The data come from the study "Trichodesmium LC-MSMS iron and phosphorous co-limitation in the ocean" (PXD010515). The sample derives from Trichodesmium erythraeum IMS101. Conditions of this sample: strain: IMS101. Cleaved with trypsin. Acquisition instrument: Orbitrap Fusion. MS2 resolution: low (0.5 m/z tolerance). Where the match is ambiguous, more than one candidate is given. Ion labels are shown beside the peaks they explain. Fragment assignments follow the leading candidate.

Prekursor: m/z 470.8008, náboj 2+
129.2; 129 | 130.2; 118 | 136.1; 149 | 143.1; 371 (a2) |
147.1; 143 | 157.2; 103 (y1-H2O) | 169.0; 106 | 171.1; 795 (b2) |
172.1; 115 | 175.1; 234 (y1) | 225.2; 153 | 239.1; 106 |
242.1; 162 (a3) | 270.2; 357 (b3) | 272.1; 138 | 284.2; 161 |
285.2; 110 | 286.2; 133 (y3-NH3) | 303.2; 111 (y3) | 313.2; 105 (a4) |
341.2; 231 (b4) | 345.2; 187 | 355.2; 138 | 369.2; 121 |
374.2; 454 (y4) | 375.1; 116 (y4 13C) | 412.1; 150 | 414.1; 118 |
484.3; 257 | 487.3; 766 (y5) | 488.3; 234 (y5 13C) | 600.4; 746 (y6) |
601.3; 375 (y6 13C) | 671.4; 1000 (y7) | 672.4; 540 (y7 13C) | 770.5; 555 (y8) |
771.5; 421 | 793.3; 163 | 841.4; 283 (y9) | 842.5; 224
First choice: VAVAILAAGR
Certainty: 99%
Precursor error: +0.5 ppm | Bonds covered: 8 of 9 | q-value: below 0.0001 | Protein's organism: Trichodesmium erythraeum | Precursor neutral mass: 939.587 Da